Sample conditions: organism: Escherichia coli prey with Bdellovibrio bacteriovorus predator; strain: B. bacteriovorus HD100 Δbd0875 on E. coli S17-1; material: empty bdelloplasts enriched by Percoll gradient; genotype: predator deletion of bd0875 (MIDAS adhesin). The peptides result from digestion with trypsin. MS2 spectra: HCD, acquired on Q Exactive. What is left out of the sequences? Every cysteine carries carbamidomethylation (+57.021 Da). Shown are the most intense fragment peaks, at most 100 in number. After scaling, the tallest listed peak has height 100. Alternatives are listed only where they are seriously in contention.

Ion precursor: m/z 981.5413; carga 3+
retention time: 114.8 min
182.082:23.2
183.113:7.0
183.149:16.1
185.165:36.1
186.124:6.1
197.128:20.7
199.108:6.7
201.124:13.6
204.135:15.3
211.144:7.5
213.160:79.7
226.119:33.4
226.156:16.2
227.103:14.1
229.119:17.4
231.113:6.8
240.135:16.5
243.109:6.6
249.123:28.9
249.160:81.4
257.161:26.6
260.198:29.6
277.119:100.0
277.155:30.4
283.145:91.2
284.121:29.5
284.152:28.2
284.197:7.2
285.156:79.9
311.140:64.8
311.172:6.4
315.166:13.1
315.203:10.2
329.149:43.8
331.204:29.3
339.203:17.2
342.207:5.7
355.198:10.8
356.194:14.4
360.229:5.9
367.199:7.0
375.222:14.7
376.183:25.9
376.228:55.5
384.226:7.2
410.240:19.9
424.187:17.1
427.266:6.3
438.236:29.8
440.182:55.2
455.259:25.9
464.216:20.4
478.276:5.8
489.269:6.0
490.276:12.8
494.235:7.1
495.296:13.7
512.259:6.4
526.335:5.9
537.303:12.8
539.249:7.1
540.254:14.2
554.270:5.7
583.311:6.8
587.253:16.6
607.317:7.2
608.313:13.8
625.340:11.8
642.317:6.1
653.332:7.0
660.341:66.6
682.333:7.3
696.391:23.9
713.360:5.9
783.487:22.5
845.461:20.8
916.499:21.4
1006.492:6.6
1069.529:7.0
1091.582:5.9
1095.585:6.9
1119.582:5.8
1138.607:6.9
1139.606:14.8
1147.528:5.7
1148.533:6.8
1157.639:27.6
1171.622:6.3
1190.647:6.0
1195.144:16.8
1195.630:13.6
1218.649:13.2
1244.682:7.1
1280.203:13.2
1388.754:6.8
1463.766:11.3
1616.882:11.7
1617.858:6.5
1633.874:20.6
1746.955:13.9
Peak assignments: no assignments
Best match: none found
Precursor neutral mass: 2941.602 Da